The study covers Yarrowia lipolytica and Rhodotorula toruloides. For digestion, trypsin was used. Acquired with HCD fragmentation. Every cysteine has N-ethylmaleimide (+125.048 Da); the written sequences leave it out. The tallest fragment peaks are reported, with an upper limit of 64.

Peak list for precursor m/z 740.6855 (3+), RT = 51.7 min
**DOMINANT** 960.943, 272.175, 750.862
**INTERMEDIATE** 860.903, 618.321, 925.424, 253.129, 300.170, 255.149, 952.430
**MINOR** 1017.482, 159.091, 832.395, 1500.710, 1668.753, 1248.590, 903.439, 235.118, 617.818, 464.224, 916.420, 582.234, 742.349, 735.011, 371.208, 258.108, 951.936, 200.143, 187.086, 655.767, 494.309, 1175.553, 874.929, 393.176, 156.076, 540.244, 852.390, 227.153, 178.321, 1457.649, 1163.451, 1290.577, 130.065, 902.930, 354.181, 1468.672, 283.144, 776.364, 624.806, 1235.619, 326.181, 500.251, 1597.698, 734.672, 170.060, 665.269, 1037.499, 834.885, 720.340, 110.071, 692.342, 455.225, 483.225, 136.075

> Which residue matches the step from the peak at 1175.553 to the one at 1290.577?
The observed gap, 115.024, agrees with the residue mass of aspartate (D), 115.027.

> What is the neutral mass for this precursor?
It comes to 2219.035 Da, via (m/z − 1.00728) × 3.

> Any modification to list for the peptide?
No, nothing to report.

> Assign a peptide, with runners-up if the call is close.
1. WIAEGYPIDENRPTNPNPH - 0.99

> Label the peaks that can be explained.
110.071  imm(H)
136.075  imm(Y)
156.076  y1
159.091  imm(W)
235.118  y2-H2O
253.129  y2
258.108  int. AEG
272.175  a2
300.170  b2
371.208  b3
464.224  y4
500.251  b4
692.342  a6
720.340  b6
735.011  precursor-NH3 3+
742.349  y13-NH3 2+
750.862  y13 2+
776.364  y7
832.395  y14 2+
852.390  y15-NH3 2+
860.903  y15 2+
916.420  y16-H2O 2+
925.424  y16 2+
951.936  y17-H2O 2+
952.430  y17-NH3 2+
960.943  y17 2+
1017.482  y18 2+
1175.553  y10
1290.577  y11
1500.710  y13